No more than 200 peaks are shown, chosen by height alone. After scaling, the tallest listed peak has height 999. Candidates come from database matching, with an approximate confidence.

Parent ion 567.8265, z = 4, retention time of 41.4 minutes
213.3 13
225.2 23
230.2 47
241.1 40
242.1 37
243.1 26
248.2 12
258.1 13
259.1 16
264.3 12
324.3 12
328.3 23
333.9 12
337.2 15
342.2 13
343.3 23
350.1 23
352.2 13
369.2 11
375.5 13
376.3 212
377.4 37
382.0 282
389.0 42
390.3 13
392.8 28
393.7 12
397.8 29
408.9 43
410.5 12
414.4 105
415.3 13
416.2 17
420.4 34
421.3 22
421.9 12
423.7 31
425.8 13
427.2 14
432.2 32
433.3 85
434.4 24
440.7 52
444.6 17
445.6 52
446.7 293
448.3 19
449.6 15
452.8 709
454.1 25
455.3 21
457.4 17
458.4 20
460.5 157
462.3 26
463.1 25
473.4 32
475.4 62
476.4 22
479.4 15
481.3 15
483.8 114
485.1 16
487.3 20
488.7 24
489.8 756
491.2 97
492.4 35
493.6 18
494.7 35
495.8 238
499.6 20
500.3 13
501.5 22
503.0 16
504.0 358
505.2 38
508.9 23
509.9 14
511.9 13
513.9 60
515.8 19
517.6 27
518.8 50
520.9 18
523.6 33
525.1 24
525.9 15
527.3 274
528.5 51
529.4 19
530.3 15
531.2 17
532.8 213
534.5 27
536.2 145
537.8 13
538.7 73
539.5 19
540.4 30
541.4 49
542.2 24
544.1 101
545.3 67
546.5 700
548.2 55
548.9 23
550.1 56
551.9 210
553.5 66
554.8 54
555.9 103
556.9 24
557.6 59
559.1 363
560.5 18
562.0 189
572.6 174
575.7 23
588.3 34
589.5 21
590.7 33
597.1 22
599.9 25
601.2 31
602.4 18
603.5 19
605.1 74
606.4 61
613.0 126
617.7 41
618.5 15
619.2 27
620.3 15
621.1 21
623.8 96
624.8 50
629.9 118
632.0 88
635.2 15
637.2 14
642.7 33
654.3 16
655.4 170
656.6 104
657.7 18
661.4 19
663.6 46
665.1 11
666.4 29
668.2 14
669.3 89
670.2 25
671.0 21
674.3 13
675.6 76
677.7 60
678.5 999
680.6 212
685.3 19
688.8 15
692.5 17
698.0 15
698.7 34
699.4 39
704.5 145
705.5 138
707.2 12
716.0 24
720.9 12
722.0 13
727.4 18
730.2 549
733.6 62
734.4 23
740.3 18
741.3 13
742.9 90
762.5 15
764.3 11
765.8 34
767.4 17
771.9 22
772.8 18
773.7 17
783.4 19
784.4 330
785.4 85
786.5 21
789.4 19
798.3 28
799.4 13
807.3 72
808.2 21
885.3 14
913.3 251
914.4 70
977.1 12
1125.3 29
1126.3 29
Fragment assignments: y1 = 376.3 | y2 = 433.3 | y4 2+ = 460.5 | y5 2+ = 504.0 | y6 2+ = 572.6 | y7 2+ = 629.9 | y8 2+ = 678.5 | y8 3+ = 452.8 | y9 2+ = 742.9 | y9 3+ = 495.8 | b3 = 527.3 | b4 = 655.4 | b5 = 784.4 | b6 = 913.3 | b9 2+ = 632.0 | y8-H2O 2+ = 669.3 | b2 or y7-H2O 3+ = 414.4 | y1 iso1 = 377.4 | y2 iso1 = 434.4 | b5 iso1 = 785.4 | b6 iso1 = 914.4
Leading candidate: (tmt)-LALQEEPDHSK(tmt)EGK(tmt), secure, 99%
Modified residues: a TMT 6/10/11-plex tag on the N-terminus, a TMT 6/10/11-plex tag on K11 and a TMT 6/10/11-plex tag on K14
Chemical formula: C91[13C]12H169N22[15N]3O31
Calculated monoisotopic mass: 2267.2730 Da
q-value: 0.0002
Protein: Kinetochore-associated protein 1 (KNTC1, P50748)
Protein positions: 936-949
Residues whose order the peaks leave open: L1-L3, K11-E12

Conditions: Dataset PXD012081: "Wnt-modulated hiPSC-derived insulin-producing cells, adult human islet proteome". Species: Homo sapiens. Conditions of this sample: run type: fraction series; material: hiPSC-derived pancreatic endocrine cells and adult pancreatic islets (mixed in TMT pool); extract: basic pH reversed-phase peptide fraction. Cleaved with trypsin. Spectra were recorded on Orbitrap Fusion using CID fragmentation. Low-resolution MS/MS; allow 0.5 m/z on fragment masses.